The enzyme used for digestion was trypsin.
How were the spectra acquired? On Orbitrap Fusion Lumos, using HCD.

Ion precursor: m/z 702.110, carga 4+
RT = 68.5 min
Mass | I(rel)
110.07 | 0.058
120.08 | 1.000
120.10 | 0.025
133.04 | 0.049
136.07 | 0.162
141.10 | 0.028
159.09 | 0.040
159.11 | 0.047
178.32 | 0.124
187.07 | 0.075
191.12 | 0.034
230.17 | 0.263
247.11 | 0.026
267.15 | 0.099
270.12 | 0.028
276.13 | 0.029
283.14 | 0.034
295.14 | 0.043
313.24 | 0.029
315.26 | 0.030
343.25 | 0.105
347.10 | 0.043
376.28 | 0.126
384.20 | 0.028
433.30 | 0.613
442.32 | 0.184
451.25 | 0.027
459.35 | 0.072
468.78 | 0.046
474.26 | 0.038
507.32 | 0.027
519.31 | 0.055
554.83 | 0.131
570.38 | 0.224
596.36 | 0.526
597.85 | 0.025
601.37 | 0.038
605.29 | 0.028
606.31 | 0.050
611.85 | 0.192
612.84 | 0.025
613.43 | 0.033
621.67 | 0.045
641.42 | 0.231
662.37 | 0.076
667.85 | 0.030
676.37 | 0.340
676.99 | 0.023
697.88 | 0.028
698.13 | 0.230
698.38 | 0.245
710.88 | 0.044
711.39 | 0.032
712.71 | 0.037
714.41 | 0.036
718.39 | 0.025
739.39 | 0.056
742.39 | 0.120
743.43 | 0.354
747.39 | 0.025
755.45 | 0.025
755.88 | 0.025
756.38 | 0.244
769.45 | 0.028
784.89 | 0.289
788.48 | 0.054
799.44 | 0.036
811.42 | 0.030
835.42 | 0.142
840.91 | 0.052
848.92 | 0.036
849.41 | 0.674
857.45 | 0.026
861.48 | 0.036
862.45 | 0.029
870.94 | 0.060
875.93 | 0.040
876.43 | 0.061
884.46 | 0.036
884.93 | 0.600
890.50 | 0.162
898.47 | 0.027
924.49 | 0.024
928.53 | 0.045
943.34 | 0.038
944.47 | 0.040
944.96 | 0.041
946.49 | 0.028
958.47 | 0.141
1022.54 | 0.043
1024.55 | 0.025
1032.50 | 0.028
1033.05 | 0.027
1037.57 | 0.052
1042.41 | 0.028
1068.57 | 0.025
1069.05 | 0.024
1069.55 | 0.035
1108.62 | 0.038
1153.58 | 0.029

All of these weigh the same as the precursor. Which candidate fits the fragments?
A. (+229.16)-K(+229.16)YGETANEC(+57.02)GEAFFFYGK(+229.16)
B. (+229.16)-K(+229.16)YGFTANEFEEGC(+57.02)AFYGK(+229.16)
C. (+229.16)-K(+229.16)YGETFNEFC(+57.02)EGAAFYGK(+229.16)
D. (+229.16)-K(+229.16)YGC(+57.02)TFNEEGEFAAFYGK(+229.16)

A fits best. In terms of matched b and y ions, the counts are 16 for A, 4 for B, 6 for C and 4 for D.

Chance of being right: 0.99
Assignments:
376.28 → y1+
433.30 → y2+
596.36 → y3+
743.43 → y4+
890.50 → y5+
1037.57 → y6+
468.78 → b4++
519.31 → b5++
554.83 → b6++
611.85 → b7++
676.37 → b8++
756.38 → b9++
784.89 → b10++
849.41 → b11++
884.93 → b12++
958.47 → b13++
667.85 → b8-NH3++
840.91 → b11-NH3++
875.93 → b12-H2O++
876.43 → b12-NH3++
187.07 → int. GE
267.15 → int. FF-CO
295.14 → int. FF
347.10 → int. EC(+57.02)G
120.08 → imm(F)
133.04 → imm(C(cam))
136.07 → imm(Y)
230.17 → tag ion